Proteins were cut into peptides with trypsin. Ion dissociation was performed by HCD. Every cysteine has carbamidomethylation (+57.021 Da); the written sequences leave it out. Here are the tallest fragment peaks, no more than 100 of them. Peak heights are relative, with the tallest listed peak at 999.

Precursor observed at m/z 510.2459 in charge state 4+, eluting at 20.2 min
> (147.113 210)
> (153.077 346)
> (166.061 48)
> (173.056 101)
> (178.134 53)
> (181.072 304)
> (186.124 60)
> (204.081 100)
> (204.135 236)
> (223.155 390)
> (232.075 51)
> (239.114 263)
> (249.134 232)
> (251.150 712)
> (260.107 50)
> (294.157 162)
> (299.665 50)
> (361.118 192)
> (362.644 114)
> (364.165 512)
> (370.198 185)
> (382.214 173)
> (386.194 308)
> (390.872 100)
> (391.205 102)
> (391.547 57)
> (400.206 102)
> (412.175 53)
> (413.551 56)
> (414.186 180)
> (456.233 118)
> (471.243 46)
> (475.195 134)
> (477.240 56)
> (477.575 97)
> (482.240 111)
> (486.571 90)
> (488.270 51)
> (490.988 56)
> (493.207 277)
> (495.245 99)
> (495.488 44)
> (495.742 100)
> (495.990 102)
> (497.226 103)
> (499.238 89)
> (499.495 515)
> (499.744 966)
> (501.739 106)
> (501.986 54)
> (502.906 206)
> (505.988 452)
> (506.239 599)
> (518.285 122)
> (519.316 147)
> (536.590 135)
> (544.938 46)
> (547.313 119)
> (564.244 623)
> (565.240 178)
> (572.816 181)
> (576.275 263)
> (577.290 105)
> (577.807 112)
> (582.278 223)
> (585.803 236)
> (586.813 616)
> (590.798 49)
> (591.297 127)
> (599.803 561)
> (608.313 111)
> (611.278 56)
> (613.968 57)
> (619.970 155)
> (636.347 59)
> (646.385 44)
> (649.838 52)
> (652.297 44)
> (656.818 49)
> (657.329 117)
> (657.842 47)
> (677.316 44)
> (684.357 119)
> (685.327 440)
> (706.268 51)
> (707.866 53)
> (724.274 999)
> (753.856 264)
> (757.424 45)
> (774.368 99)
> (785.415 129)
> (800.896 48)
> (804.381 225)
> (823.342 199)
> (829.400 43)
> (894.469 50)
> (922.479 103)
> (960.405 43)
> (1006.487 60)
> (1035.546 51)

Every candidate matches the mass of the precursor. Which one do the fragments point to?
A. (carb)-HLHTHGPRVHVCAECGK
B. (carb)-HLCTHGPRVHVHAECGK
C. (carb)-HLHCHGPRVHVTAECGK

Option A: (carb)-HLHTHGPRVHVCAECGK. Matched b and y ions: 22 for A, 11 for B and 12 for C.

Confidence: confident
Assignments: y1 147.113 | a1 153.077 | b1 181.072 | y2-H2O 186.124 | internal CA-CO 204.081 | y2 204.135 | internal LH-CO 223.155 | internal CA 232.075 | internal HT 239.114 | internal LH 251.150 | internal VC 260.107 | b2 294.157 | internal CAE 361.118 | y6^2 362.644 | y3 364.165 | y7^2 412.175 | y4-H2O 475.195 | y4 493.207 | y13^3 502.906 | p-NH3^4 505.988 | p-NH3^4 isotope 506.239 | y14^3 536.590 | y5 564.244 | y15^3 582.278 | b10-NH3^2 599.803 | b10^2 608.313 | y16^3 619.970 | y11^2 656.818 | b11^2 657.842 | y12^2 685.327 | y6-H2O 706.268 | y6 724.274 | y13^2 753.856 | y14^2 804.381 | y7 823.342 | b14-NH3^2 829.400 | y8 960.405